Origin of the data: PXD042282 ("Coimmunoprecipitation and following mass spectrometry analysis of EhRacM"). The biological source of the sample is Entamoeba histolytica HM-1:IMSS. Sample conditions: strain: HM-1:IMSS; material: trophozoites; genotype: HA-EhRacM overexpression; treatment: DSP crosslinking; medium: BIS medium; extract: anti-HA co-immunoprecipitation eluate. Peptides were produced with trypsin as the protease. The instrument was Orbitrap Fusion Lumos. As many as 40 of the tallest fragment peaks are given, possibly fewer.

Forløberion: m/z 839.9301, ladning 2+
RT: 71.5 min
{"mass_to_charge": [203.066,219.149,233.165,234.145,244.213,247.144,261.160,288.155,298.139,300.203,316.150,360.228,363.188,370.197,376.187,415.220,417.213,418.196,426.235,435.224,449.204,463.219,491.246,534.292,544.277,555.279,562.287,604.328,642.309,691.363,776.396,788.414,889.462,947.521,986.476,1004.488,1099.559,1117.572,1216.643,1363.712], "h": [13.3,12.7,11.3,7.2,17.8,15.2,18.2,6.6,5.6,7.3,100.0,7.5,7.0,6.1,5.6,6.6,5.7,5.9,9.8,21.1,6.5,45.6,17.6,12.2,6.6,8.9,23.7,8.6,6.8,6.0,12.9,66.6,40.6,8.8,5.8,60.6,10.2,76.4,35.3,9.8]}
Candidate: SDLFVIDTPSLQESK, probability 0.99
Mods: none | Elemental formula: C74H119N17O27 | Precursor error: -0.3 ppm | Explained intensity: 90% | Bonds covered: 12 of 14 | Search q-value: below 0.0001 | Observed mass: 1677.846 Da
Peaks accounted for: y2+ +SK at 234.15; y3+ +E at 363.19; y4+ +Q at 491.25; y5+ +L at 604.33; y6+ +S at 691.36; y7+ +P at 788.41; y8+ +T at 889.46; y9+ +D at 1004.49; y10+ +I at 1117.57; y11+ +V at 1216.64; y12+ +F at 1363.71; b2+ +SD at 203.07; b3+ +L at 316.15; b4+ +F at 463.22; b5+ +V at 562.29; y9-H2O+ at 986.48; y10-H2O+ at 1099.56; b3-H2O+ at 298.14; b5-H2O+ at 544.28; a3+ at 288.16; a4+ at 435.22; a5+ at 534.29; internal-FV-CO at 219.15; internal-LF-CO at 233.17; internal-FV at 247.14; internal-LF at 261.16; internal-LFV at 360.23; internal-DLF at 376.19; internal-PSLQ at 426.24; internal-PSLQE at 555.28; internal-PSLQES at 642.31